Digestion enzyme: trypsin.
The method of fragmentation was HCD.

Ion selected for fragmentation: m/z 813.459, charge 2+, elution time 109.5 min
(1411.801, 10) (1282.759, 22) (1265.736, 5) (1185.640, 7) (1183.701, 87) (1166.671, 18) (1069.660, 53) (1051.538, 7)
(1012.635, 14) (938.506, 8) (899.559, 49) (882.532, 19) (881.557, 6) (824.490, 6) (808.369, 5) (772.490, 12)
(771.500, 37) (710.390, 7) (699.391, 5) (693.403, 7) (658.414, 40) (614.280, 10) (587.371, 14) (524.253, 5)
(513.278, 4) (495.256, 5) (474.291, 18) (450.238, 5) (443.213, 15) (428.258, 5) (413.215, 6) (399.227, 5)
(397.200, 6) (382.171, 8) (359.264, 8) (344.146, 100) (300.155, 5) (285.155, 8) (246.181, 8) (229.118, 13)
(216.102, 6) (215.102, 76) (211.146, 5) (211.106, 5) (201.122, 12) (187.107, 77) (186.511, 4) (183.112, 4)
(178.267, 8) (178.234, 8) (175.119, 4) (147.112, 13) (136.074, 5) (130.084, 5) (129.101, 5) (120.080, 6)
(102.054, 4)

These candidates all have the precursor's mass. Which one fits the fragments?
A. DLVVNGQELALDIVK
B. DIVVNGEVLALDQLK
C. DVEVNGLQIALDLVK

Option: C; peptide: DVEVNGLQIALDLVK.

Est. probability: 99%
Peak labels: 147.112 y1, 246.181 y2, 359.264 y3, 474.291 y4, 587.371 y5, 658.414 y6, 771.500 y7, 899.559 y8, 1012.635 y9, 1069.660 y10, 1183.701 y11, 1282.759 y12, 1411.801 y13, 215.102 b2, 344.146 b3, 443.213 b4, 614.280 b6, 129.101 y1-H2O, 130.084 y1-NH3, 881.557 y8-H2O, 882.532 y8-NH3, 1166.671 y11-NH3, 1265.736 y12-NH3, 187.107 a2, 201.122 internal-VE-CO, 211.106 internal-VE-H2O, 229.118 internal-VE, 285.155 internal-NGL, 300.155 internal-ALD, 413.215 internal-NGLQ, 102.054 Imm-E